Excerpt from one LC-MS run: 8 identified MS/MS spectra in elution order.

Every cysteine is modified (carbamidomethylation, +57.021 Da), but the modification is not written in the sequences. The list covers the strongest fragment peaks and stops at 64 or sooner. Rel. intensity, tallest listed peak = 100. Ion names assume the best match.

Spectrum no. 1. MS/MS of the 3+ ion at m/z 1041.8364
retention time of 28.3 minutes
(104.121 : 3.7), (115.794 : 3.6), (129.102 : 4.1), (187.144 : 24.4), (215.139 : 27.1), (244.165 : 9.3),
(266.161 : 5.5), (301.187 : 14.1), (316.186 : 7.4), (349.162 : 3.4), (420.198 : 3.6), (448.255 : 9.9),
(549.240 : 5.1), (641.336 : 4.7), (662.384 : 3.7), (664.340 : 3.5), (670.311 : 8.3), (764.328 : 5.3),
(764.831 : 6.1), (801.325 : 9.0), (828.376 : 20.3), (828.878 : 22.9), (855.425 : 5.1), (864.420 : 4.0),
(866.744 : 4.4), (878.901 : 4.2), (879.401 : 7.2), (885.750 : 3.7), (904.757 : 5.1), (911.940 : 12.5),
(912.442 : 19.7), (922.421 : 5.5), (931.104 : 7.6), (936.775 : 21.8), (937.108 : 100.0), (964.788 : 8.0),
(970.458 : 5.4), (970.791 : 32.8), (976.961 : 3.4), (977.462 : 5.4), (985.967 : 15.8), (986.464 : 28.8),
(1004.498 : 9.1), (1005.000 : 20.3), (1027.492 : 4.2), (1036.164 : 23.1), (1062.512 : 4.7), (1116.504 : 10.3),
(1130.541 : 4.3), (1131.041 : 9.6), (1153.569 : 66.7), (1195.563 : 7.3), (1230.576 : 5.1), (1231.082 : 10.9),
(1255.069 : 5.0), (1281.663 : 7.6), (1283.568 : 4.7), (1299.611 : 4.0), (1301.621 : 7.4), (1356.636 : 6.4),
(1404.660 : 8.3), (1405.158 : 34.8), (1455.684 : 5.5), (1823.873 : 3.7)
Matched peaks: y2 244.165, y3 301.187, y4 448.255, y6 662.384, y10 1153.569, y11 1281.663, y11 2+ 641.336, y15 2+ 911.940, y17 2+ 1004.498, y19 2+ 1130.541, y21 2+ 1230.576, y25 2+ 1404.660, y25 3+ 936.775, y26 3+ 970.458, b2 215.139, b3 316.186, b7 664.340, b9 864.420, b11 1116.504, b13 1301.621, b18 2+ 985.967, y1-H2O 129.102, b18-H2O 2+ 976.961, b18-NH3 2+ 977.462, a2 187.144, precursor-NH3 3+ 1036.164, internal PGGH 349.162, internal PGGHA 420.198, internal PGGHAE 549.240, internal PFCHK 670.311, y15 2+ isotope 912.442, b18 2+ isotope 986.464, y17 2+ isotope 1005.000, y19 2+ isotope 1131.041, y21 2+ isotope 1231.082
Possible identities:
1. TLTPGGHAEHDGKPFCHKPCYATLFGPK, good, 90%

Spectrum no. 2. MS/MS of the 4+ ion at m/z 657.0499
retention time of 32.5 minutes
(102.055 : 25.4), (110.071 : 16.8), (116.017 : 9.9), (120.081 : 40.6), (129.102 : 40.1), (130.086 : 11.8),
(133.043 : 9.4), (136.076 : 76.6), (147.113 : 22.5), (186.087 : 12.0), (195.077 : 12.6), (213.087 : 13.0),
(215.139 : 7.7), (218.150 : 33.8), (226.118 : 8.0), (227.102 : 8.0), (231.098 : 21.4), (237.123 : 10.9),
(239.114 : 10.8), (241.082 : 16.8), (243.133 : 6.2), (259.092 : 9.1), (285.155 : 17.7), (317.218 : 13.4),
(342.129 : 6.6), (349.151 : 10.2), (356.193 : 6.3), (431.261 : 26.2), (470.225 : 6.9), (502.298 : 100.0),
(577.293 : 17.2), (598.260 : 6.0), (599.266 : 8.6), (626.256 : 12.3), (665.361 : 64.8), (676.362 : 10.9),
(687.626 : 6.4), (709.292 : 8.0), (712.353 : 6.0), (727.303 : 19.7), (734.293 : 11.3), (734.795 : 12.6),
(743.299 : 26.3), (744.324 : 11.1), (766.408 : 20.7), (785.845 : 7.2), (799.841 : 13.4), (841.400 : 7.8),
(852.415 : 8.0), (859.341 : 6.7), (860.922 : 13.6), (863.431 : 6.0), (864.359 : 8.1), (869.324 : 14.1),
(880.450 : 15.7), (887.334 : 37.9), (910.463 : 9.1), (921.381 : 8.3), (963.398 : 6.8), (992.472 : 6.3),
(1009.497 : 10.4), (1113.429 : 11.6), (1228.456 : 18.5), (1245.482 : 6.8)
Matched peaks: y1 147.113, y2 218.150, y3 317.218, y4 431.261, y5 502.298, y6 665.361, y7 766.408, y8 880.450, y9 1009.497, y15 2+ 860.922, b2 259.092, y1-H2O 129.102, y1-NH3 130.086, y8-NH3 863.431, y9-NH3 992.472, y15-NH3 2+ 852.415, b2-H2O 241.082, b5-H2O 626.256, b6-H2O 727.303, b7-H2O 887.334, b9-H2O 1113.429, b10-H2O 1228.456, b12-H2O 2+ 743.299, b13-H2O 2+ 799.841, b14-H2O 2+ 864.359, b15-H2O 2+ 921.381, a1 102.055, a2 231.098, internal AN 186.087, internal EI-CO 215.139, internal PE 227.102, internal TH 239.114, internal EI 243.133, internal ANV 285.155, internal PED 342.129, internal YAN 349.151, internal ANVA 356.193, internal PEDK 470.225, internal PEDKE 599.266, internal PEDKEI 712.353, H immonium 110.071, F immonium 120.081, C(cam) immonium 133.043, Y immonium 136.076
Possible identities:
1. EEFTHTCPEDKEIENTYANVAK, firm, 99%

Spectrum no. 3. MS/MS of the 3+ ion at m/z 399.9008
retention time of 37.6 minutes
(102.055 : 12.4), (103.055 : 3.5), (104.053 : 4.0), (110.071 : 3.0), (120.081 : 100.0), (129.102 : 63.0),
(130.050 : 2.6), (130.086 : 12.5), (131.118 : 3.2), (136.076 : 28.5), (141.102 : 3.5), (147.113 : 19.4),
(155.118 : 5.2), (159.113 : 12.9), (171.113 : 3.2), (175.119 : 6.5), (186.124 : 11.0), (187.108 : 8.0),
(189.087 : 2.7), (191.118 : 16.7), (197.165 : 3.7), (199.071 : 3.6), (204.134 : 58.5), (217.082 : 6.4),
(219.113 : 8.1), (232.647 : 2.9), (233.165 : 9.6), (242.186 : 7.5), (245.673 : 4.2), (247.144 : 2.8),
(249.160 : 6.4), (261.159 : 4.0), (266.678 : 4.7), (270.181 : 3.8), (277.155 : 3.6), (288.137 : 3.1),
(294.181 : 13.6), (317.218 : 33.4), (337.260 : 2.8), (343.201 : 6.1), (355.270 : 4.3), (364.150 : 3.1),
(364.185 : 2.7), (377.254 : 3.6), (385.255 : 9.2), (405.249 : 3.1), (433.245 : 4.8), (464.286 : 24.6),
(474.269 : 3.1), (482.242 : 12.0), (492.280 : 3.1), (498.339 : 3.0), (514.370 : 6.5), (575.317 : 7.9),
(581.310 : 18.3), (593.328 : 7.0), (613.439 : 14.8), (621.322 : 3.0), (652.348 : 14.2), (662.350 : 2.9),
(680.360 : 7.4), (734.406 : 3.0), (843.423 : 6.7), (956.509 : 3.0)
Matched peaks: y1 147.113, y2 204.134, y3 317.218, y3 2+ 159.113, y4 464.286, y4 2+ 232.647, y5 593.328, y6 680.360, y7 843.423, y8 956.509, b2 242.186, b3 355.270, b6 734.406, y1-H2O 129.102, y1-NH3 130.086, y2-H2O 186.124, y2-NH3 187.108, y5-H2O 575.317, y6-H2O 662.350, b3-H2O 337.260, b5-H2O 2+ 294.181, internal LG 171.113, internal SE-CO 189.087, internal SE-H2O 199.071, internal SE 217.082, internal FL-CO 233.165, internal LY-CO 249.160, internal FL 261.159, internal LY 277.155, internal SEF 364.150, internal LYS 364.185, internal KLY 405.249, internal KLYS 492.280, E immonium 102.055, F immonium 120.081, Y immonium 136.076
Possible identities:
1. LKLYSEFLGK, firm, 99%

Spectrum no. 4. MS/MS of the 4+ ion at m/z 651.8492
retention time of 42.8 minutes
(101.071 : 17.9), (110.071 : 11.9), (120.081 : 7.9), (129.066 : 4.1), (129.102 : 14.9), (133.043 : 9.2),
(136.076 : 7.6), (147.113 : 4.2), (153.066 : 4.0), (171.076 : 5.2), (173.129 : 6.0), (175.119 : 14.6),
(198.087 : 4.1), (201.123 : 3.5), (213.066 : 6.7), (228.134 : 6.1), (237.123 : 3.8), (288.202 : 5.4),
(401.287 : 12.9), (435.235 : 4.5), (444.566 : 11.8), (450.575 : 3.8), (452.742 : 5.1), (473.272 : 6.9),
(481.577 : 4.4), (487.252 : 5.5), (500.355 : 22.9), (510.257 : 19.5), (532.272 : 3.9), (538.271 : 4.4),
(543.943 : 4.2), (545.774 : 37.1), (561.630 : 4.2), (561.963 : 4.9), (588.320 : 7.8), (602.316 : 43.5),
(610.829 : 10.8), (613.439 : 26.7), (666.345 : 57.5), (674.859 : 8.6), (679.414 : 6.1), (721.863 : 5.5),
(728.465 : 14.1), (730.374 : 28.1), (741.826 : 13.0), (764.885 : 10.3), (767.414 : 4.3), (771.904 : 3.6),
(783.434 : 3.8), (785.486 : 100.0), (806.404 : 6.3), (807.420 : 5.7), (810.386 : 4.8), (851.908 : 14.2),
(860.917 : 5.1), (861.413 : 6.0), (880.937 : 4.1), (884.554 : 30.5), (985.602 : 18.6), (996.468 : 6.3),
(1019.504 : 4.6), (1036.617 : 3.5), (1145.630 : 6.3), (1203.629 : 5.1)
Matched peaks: y1 175.119, y2 288.202, y3 401.287, y4 500.355, y5 613.439, y6 728.465, y7 785.486, y8 884.554, y9 985.602, y10 1145.630, b6 767.414, b7 2+ 452.742, b8 1019.504, b8 2+ 510.257, b9 2+ 545.774, b10 1203.629, b10 2+ 602.316, b11 2+ 666.345, b11 3+ 444.566, b12 2+ 730.374, b12 3+ 487.252, b13 2+ 810.386, b14 2+ 860.917, b17 2+ 996.468, b12-NH3 2+ 721.863, b14-H2O 2+ 851.908, internal TV-CO 173.129, internal TV 201.123, Q immonium 101.071, H immonium 110.071, F immonium 120.081, C(cam) immonium 133.043, Y immonium 136.076, b14 2+ isotope 861.413
Possible identities:
1. RKTYFAHDALQQCTVGDIVLLR, firm, 99%

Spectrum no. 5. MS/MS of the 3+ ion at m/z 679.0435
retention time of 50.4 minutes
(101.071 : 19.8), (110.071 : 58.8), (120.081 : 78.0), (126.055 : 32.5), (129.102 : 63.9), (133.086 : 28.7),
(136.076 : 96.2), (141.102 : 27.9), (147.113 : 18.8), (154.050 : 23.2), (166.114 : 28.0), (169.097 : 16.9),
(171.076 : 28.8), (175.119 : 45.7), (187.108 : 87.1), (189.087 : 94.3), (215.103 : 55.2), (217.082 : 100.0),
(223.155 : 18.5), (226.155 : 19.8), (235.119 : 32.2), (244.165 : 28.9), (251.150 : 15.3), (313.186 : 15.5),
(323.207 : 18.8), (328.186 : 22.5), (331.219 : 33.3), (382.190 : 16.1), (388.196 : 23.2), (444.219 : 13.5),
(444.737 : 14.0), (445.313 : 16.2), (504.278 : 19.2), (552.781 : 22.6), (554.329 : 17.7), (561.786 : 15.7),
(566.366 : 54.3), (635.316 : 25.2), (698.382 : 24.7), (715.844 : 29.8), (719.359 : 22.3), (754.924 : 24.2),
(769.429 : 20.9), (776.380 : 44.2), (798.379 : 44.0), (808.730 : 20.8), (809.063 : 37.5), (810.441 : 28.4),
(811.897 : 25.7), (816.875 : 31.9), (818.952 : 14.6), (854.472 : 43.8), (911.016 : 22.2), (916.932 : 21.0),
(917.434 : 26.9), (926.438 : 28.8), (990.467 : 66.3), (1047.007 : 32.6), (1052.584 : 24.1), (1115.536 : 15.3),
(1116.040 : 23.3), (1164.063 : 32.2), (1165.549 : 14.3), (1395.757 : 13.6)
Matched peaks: y1 147.113, y4 445.313, y9 1052.584, y12 1395.757, y12 2+ 698.382, y13 2+ 754.924, y14 2+ 818.952, y15 2+ 854.472, y16 2+ 911.016, b2 215.103, b3 328.186, y1-H2O 129.102, y14-NH3 2+ 810.441, a2 187.108, internal LAQ 313.186, Q immonium 101.071, H immonium 110.071
Possible identities:
1. DVLAQITELHQNLDGLKK, good, 90%

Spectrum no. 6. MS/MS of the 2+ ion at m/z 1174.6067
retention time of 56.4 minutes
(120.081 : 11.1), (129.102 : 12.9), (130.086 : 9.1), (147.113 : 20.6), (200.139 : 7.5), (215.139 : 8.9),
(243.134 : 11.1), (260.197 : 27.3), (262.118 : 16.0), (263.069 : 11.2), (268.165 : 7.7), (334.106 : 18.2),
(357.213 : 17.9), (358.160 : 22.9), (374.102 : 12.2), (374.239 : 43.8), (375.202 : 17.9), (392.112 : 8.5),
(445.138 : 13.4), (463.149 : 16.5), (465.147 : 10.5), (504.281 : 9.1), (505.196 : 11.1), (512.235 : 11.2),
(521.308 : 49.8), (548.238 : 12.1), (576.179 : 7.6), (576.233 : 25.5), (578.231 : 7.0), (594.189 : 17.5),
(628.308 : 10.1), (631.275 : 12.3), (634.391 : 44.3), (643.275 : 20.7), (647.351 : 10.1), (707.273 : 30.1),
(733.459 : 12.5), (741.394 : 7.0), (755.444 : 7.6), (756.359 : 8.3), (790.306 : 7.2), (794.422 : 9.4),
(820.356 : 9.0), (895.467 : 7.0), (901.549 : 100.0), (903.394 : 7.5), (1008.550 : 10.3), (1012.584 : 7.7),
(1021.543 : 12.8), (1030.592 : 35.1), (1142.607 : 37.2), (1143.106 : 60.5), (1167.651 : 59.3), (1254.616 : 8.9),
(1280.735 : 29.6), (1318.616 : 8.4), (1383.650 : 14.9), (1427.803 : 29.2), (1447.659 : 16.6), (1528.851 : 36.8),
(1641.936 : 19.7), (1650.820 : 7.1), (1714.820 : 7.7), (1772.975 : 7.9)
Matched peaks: y1 147.113, y2 260.197, y3 374.239, y4 521.308, y5 634.391, y6 733.459, y8 901.549, y9 1030.592, y10 1167.651, y11 1280.735, y12 1427.803, y13 1528.851, y14 1641.936, y15 1772.975, b2 243.134, b3 358.160, b4 505.196, b5 576.233, b6 707.273, b7 820.356, b11 1318.616, b12 1447.659, b15 1714.820, y1-H2O 129.102, y1-NH3 130.086, y3-NH3 357.213, y4-NH3 504.281, y9-H2O 1012.584, b5-CH4SO 512.235, b6-CH4SO 643.275, b7-CH4SO 756.359, b8-H2O 903.394, b11-CH4SO 1254.616, b15-CH4SO 1650.820, a2 215.139, a5 548.238, precursor-CH4SO 2+ 1142.607, internal FN 262.118, internal DM(ox) 263.069, internal PAV 268.165, internal DM(ox)A 334.106, internal EDM(ox)-H2O 374.102, internal LFN 375.202, internal EDM(ox) 392.112, internal EDM(ox)A 463.149, internal DM(ox)AM 465.147, F immonium 120.081, precursor-CH4SO 2+ isotope 1143.106
Possible identities:
1. IEDM(ox)AMLTFLHEPAVLFNLK, firm, 99%

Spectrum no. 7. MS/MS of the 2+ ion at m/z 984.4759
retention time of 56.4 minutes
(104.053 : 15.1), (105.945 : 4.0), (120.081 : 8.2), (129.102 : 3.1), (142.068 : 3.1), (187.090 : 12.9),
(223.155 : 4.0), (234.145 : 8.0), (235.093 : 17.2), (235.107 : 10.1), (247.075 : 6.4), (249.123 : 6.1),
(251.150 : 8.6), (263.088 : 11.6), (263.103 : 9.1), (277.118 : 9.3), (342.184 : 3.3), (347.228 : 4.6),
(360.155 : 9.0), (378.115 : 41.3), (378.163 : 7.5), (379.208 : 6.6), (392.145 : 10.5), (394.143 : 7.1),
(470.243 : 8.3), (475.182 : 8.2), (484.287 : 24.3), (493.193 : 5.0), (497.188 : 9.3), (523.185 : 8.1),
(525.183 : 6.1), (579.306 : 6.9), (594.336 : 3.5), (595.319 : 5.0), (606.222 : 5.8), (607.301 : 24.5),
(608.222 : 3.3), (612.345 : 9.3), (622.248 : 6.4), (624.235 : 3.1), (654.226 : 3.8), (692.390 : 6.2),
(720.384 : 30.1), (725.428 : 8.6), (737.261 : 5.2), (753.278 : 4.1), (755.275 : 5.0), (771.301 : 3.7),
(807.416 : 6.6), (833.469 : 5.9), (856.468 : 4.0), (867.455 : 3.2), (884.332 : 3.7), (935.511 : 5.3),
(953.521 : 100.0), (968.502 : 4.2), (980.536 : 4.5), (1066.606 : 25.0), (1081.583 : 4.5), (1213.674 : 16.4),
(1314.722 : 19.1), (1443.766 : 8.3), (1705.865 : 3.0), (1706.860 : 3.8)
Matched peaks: y2 234.145, y3 347.228, y4 484.287, y5 612.345, y6 725.428, y7 856.468, y8 953.521, y9 1066.606, y10 1213.674, y11 1314.722, y12 1443.766, y14 1705.865, b2 263.088, b3 378.115, b4 525.183, b5 654.226, b6 755.275, y1-H2O 129.102, y5-H2O 594.336, y5-NH3 595.319, y8-H2O 935.511, b6-H2O 737.261, b7-H2O 884.332, a2 235.093, a4 497.188, internal HI-CO 223.155, internal DF-CO 235.107, internal MD 247.075, internal TF 249.123, internal HI 251.150, internal DF 263.103, internal FE 277.118, internal LPM 342.184, internal FET-H2O 360.155, internal FET 378.163, internal LQH 379.208, internal DFE 392.145, internal MDF 394.143, internal PMLQ 470.243, internal DFET 493.193, internal MDFE 523.185, internal PMLQH 607.301, internal PMLQHI 720.384, M immonium 104.053, F immonium 120.081, y14 isotope 1706.860
Possible identities:
1. MMDFETFLPMLQHISK, firm, 99%

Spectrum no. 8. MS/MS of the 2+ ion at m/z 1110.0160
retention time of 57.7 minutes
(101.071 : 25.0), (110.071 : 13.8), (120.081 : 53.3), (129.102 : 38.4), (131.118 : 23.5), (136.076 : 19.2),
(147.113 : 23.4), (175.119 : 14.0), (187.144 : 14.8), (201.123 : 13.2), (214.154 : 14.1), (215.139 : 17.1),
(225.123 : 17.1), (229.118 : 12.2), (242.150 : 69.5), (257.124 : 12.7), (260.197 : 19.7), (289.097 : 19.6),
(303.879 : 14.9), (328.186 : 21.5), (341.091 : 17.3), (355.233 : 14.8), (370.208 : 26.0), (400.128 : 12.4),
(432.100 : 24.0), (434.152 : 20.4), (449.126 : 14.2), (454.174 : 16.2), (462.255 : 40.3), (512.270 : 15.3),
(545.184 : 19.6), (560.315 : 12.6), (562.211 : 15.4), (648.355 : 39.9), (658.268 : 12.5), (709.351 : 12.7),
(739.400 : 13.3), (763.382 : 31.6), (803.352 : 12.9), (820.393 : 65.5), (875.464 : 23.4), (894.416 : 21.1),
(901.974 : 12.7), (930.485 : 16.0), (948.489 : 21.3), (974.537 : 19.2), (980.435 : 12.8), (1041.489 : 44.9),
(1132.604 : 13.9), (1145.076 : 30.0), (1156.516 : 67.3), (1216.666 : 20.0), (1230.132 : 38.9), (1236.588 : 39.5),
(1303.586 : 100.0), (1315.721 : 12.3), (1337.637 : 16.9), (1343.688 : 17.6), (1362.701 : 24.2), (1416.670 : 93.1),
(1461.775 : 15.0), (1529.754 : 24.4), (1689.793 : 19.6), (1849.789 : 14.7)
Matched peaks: y1 147.113, y2 260.197, y4 462.255, y6 648.355, y7 763.382, y8 894.416, y9 1041.489, y10 1156.516, y11 1303.586, y12 1416.670, y13 1529.754, y14 1689.793, b2 242.150, b3 370.208, b6 803.352, y1-H2O 129.102, y16-H2O 2+ 980.435, b2-NH3 225.123, a2 214.154, internal DL-CO 201.123, internal DL 229.118, internal QQ 257.124, internal QC 289.097, internal CCI 434.152, internal QCC 449.126, internal QCCI 562.211, Q immonium 101.071, F immonium 120.081
Possible identities:
1. LQQCCILFDFMDSVSDLK, firm, 99%

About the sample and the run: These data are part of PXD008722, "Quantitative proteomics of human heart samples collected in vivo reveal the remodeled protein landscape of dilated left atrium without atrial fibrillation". The sample derives from Homo sapiens. Experimental condition: material: right atrium biopsy; clinical group: mitral valve regurgitation; fraction: 5. enzyme=trypsin. Peptides were fragmented with HCD and the spectra were recorded on Q Exactive.